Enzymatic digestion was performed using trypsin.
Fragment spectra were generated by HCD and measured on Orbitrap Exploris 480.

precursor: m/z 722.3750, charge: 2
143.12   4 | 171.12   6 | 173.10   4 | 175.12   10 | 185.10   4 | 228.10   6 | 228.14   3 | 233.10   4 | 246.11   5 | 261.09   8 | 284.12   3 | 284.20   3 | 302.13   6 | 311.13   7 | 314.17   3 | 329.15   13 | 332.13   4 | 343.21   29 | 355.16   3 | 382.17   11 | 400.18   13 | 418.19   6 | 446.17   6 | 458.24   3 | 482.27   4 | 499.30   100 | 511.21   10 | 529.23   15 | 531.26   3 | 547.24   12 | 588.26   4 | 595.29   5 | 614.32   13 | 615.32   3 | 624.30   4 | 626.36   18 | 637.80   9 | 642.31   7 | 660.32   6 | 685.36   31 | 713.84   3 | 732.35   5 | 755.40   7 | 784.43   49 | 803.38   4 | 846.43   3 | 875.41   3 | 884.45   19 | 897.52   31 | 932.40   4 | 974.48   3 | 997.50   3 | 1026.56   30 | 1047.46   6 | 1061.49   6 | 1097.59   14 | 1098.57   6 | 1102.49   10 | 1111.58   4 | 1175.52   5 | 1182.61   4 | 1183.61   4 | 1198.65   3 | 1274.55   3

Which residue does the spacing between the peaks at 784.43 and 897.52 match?
Observed 113.09, residue mass 113.08, matched to leucine or isoleucine (L/I).

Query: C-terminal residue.
R = arginine.

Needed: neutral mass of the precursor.
M = (m/z − 1.00728) × 2 = 1442.735 Da.

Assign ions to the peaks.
[(499.30, "y4"), (614.32, "y5 +D"), (685.36, "y6 +A"), (784.43, "y7 +V"), (897.52, "y8 +I"), (1026.56, "y9 +E"), (1097.59, "y10 +A"), (1198.65, "y11 +T"), (246.11, "b3 +SGT"), (418.19, "b5 +TA"), (547.24, "b6 +E"), (660.32, "b7 +I"), (482.27, "y4-NH3"), (228.10, "b3-H2O"), (329.15, "b4-H2O"), (400.18, "b5-H2O"), (529.23, "b6-H2O"), (642.31, "b7-H2O"), (284.12, "ADP internal"), (302.13, "TAE internal"), (314.17, "AEI internal")]

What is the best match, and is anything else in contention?
SGTTAEIVADPQVR
Assignment confidence: 99%

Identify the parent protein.
Lipopolysaccharide export system ATP-binding protein LptB (Pden_2605, A1B598), residues 220 to 233.